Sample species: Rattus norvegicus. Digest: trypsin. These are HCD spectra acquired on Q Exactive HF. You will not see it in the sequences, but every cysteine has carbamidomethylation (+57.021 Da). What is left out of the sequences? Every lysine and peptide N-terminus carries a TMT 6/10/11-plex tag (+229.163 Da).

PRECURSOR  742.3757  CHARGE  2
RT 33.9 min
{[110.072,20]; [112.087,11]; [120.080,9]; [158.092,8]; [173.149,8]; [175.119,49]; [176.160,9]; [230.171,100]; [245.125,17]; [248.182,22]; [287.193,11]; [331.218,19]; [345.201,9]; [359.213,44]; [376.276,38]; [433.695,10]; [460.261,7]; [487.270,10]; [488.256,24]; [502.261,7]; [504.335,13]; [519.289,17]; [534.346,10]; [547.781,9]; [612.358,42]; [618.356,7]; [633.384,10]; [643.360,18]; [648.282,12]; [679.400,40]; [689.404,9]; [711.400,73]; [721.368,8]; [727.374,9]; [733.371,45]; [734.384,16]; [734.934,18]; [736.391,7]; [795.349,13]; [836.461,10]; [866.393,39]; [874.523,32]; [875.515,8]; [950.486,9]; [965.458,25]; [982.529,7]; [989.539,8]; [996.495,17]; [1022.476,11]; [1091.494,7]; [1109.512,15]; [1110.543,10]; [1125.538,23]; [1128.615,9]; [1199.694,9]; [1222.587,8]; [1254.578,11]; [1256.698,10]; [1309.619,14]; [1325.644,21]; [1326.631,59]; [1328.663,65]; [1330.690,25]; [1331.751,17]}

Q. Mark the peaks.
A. y1 at 175.119; y5 at 519.289; y6 at 618.356; y7 at 689.404; y7^2 at 345.201; y8 at 836.461; y9 at 996.495; y10 at 1125.538; b1 at 359.213; b2 at 488.256; b3 at 648.282; b4 at 795.349; b5 at 866.393; b6 at 965.458; b7 at 1022.476; b8 at 1109.512; b9 at 1222.587; b10 at 1309.619; y1-NH3 at 158.092; y2-NH3 at 245.125; y5-NH3 at 502.261; b8-H2O at 1091.494; a1 at 331.218; a2 at 460.261; p-H2O^2 at 733.371; imm R-NH3 at 112.087; imm F at 120.080; whole tag at 230.171

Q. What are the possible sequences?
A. EECFAVGSLSR
ID confidence: 0.99

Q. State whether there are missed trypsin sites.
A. No site was missed.